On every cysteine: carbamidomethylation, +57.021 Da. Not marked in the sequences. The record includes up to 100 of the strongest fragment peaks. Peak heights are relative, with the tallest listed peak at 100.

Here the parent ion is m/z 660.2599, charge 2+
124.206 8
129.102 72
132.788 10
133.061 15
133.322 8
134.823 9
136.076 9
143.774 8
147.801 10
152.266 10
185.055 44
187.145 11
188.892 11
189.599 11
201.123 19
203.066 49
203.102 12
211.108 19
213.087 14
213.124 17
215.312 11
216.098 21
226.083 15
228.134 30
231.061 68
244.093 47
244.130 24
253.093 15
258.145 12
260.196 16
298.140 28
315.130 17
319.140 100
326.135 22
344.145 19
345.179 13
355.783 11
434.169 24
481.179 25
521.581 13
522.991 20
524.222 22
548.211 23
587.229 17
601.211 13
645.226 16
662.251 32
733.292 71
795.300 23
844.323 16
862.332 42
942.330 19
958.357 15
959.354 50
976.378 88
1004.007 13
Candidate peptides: {"DDINEANNDHY": 0.99}
PTMs: none | Chemical formula: C53H74N16O24 | Monoisotopic mass: 1318.5062 Da | Mass error: -0.7 ppm | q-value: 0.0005 | Protein match: JmjC domain-containing histone demethylation protein 1 (jhdm-1, Q95Q98) | Residues: 820-830 | Organism: Caenorhabditis elegans | Neutral mass: 1318.505 Da | Order not fixed by the main ion series: H10-Y11
Peaks accounted for:
- 136.08: imm. Y
- 203.07: a2
- 216.10: int. NE-CO
- 226.08: int. NE-H2O
- 228.13: int. IN
- 231.06: b2
- 244.09: int. NE
- 253.09: int. DH
- 315.13: int. NEA
- 319.14: y2
- 326.14: b3-H2O
- 344.15: b3
- 434.17: y3
- 481.18: int. NNDH
- 548.21: y4
- 587.23: b5
- 645.23: y5-NH3
- 662.25: y5
- 733.29: y6
- 844.32: y7-H2O
- 862.33: y7
- 958.36: y8-H2O
- 959.35: y8-NH3
- 976.38: y8

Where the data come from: Sample origin: Caenorhabditis elegans. The sample: strain: syp-4::ha(ie29); gfp::cosa-1(meIs8); genotype: HA-tagged SYP-4, GFP-tagged COSA-1; material: meiotic nuclei from germline; time: young adult (48 hours after L1); medium: peptone-enriched nematode growth medium with E. coli OP50; treatment: bait: anti-HA antibody (SYP-4::HA); extract: anti-HA immunoprecipitation, in-gel digestion. The digesting enzyme was chymotrypsin.